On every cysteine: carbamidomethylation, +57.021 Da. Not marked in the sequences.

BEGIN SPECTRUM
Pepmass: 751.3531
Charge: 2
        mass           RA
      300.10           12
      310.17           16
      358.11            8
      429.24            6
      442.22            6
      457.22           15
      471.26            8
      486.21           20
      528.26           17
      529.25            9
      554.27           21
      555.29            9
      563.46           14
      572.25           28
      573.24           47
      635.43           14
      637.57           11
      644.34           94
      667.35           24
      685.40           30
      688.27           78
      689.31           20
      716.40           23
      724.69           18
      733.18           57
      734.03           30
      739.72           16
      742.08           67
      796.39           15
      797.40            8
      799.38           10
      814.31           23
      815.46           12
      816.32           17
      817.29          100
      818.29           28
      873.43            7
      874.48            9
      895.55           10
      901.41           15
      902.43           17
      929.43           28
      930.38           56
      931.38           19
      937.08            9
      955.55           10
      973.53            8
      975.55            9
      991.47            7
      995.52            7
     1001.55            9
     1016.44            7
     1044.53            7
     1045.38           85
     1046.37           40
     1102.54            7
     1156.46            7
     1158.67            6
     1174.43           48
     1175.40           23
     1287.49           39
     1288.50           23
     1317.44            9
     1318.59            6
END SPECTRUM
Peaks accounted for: y6 = 817.29, y10^2 = 644.34, y8 = 1045.38, y5 = 688.27, parent-H2O^2 = 742.08, y7 = 930.38, y9 = 1174.43, y4 = 573.24, y8+i = 1046.37, y10 = 1287.49, b6 = 685.40, y6+i = 818.29, b5 = 572.25, b8 = 929.43, b6-H2O = 667.35, y10+i = 1288.50, b7 = 814.31, y9+i = 1175.40, b5-H2O = 554.27, y3 = 486.21, y5+i = 689.31, y7+i = 931.38, b3-H2O = 310.17, b7-H2O = 796.39, b4 = 457.22, a8 = 901.41, y10-H2O^2 = 635.43, b7+i = 815.46, y2 = 300.10, b11 = 1317.44, b5-H2O+i = 555.29, b9 = 1016.44, y9-H2O = 1156.46, b11+i = 1318.59, a4 = 429.24
Proposed sequence: LTLEDLEDSWDR(+10)
Certainty: confident, 99%
Mods: a heavy SILAC label on R12; Explained intensity: 74%; Protein match: Pre-mRNA-processing-splicing factor 8 (PRPF8, Q6P2Q9); Taxon: Homo sapiens; Observed mass: 1500.692 Da

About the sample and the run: organism=Homo sapiens. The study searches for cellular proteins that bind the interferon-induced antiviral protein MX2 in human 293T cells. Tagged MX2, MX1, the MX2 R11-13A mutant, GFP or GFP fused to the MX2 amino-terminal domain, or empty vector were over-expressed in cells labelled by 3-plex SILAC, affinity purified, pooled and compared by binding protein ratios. Sample conditions: strain: 293T; material: cell lysate; extract: streptavidin affinity purification. Digestion of the proteins employed trypsin. What were the spectra measured on? LTQ Orbitrap Velos. Fragments were measured at unit resolution, so match them within 0.5 m/z.